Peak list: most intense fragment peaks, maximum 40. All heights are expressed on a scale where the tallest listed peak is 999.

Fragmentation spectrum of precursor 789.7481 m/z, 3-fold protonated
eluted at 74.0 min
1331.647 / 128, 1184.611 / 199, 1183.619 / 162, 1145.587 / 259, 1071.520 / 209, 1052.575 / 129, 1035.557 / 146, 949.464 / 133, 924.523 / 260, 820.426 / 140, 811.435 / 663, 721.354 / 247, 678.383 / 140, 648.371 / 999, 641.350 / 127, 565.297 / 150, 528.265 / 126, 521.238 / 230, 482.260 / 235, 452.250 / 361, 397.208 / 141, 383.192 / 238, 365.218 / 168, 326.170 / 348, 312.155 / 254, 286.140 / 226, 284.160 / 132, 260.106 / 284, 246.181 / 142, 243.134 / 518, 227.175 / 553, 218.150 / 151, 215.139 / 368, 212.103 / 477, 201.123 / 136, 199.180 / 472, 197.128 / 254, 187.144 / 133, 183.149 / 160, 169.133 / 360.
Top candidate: LEIGDLVDSEIMQLYPVSFAK, 0.99
Mods: none; Formula: C108H171N23O34S; Theoretical neutral mass: 2366.2080 Da; Error: +6.1 ppm; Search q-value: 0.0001; Source protein: Flagellar motor switch protein FliN (fliN, C7GBU7); Observed mass: 2366.222 Da; Order not shown by the fragments: L1-E2, I3-D5, V7-E10, P16-V17, A20-K21
Peak annotations:
1331.647 / 128 (?), 1184.611 / 199 (b11), 1183.619 / 162 (y10), 1145.587 / 259 (?), 1071.520 / 209 (b10), 1052.575 / 129 (y9), 1035.557 / 146 (y9-NH3), 949.464 / 133 (?), 924.523 / 260 (y8), 820.426 / 140 (?), 811.435 / 663 (y7), 721.354 / 247 (?), 678.383 / 140 (?), 648.371 / 999 (y6), 641.350 / 127 (b6), 565.297 / 150 (?), 528.265 / 126 (b5), 521.238 / 230 (?), 482.260 / 235 (?), 452.250 / 361 (y4), 397.208 / 141 (?), 383.192 / 238 (?), 365.218 / 168 (y3), 326.170 / 348 (?), 312.155 / 254 (?), 286.140 / 226 (int. IGD), 284.160 / 132 (int. PVS), 260.106 / 284 (int. MQ), 246.181 / 142 (?), 243.134 / 518 (b2), 227.175 / 553 (?), 218.150 / 151 (y2), 215.139 / 368 (a2), 212.103 / 477 (?), 201.123 / 136 (y2-NH3), 199.180 / 472 (?), 197.128 / 254 (int. PV), 187.144 / 133 (?), 183.149 / 160 (?), 169.133 / 360 (int. PV-CO).

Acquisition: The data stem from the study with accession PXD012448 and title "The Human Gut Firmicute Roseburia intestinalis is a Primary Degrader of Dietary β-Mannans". The biological source of the sample is Roseburia intestinalis L1-82. Recorded for this sample: strain: L1-82; genome: PRJNA30005; medium: YCFA with 0.5% glucose; time: mid-exponential phase. Protease used: trypsin. Data were collected with HCD fragmentation on Q Exactive.